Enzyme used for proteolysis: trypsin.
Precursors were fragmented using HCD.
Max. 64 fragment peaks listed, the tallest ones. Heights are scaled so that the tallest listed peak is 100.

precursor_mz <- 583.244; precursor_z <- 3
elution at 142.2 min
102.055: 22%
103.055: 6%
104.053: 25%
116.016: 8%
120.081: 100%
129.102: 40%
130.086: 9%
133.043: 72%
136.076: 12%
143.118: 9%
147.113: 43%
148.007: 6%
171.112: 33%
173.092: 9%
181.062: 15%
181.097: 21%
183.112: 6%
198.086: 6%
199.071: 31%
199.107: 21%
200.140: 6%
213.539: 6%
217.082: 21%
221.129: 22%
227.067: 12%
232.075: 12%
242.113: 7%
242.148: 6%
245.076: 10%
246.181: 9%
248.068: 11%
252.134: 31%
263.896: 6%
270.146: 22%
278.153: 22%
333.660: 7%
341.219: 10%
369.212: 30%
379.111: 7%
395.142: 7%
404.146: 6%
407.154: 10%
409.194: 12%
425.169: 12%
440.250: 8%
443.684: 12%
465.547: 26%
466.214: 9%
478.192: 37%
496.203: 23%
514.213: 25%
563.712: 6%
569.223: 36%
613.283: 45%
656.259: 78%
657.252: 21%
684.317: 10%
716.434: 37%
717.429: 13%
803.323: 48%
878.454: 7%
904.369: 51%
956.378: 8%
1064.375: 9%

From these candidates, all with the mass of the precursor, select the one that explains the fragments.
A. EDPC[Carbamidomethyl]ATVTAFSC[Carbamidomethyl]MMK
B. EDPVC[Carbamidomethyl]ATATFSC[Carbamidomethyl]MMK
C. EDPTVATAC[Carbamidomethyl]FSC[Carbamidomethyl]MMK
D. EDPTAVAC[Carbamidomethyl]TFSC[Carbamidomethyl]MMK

Option D. Count of matched b and y ions: 7 for A, 8 for B, 8 for C and 11 for D.

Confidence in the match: 99%
Peak labels: 147.113 -> y1 | 278.153 -> y2 | 409.194 -> y3 | 569.223 -> y4 | 656.259 -> y5 | 803.323 -> y6 | 904.369 -> y7 | 245.076 -> b2 | 514.213 -> b5 | 613.283 -> b6 | 684.317 -> b7 | 129.102 -> y1-H2O | 130.086 -> y1-NH3 | 443.684 -> y7-H2O^2 | 227.067 -> b2-H2O | 425.169 -> b4-H2O | 496.203 -> b5-H2O | 102.055 -> a1 | 217.082 -> a2 | 143.118 -> AV-CO internal | 171.112 -> AV internal | 173.092 -> TA internal | 181.097 -> PT-H2O internal | 199.107 -> PT internal | 232.075 -> AC[Carbamidomethyl] internal | 242.148 -> AVA internal | 248.068 -> SC[Carbamidomethyl] internal | 252.134 -> PTA-H2O internal | 270.146 -> PTA internal | 369.212 -> PTAV internal | 379.111 -> SC[Carbamidomethyl]M internal | 440.250 -> PTAVA internal | 104.053 -> imm(M) | 120.081 -> imm(F) | 133.043 -> imm(C(cam))